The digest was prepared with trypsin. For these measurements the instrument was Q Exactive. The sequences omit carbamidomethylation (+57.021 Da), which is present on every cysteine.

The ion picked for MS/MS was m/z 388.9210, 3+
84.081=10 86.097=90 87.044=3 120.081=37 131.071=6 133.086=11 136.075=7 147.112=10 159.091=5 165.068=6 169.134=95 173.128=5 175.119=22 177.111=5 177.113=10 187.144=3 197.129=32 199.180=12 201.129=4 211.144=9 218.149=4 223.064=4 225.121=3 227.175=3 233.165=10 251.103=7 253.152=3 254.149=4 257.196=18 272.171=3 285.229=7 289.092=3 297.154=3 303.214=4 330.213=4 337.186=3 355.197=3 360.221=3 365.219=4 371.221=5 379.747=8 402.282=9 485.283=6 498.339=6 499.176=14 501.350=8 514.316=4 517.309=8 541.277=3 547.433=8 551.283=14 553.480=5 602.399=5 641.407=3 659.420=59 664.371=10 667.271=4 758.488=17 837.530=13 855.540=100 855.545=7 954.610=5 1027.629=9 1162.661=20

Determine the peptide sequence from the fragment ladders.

Neutral precursor mass: 1163.741 Da, from m/z 388.9210 at charge 3+.

For the y series, read from the C-terminus and start from water plus a proton (19.018):
y1 175.119: +156.101 = R
y2 303.214: +128.095 = K
y3 402.282: +99.068 = V
y4 501.350: +99.068 = V
y5 602.399: +101.049 = T
y6 659.420: +57.021 = G
y7 758.488: +99.068 = V
y8 855.540: +97.052 = P
y9 954.610: +99.070 = V
From the last y ion to the whole peptide (MH+): 210.14 = tentatively L/I + P, order unknown

Combined: [210.14 Da]VPVGTVVKR. These steps give only the mass of each gap.

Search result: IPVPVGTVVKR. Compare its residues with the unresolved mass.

210.14 Da is IP, whose residues add up to 210.137.
Peptide mass: 1163.739 Da (calculated).

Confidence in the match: firm, 99%
Peak labels: {"y1": 175.119, "y2": 303.214, "y3": 402.282, "y4": 501.350, "y5": 602.399, "y6": 659.420, "y6^2": 330.213, "y7": 758.488, "y7^2": 379.747, "y8": 855.540, "y9": 954.610, "b2": 211.144, "y6-H2O": 641.407, "y8-H2O": 837.530, "int PV-CO": 169.134, "int PV": 197.129, "int PVG": 254.149, "int PVGT": 355.197, "immonium K-NH3": 84.081, "immonium L/I": 86.097}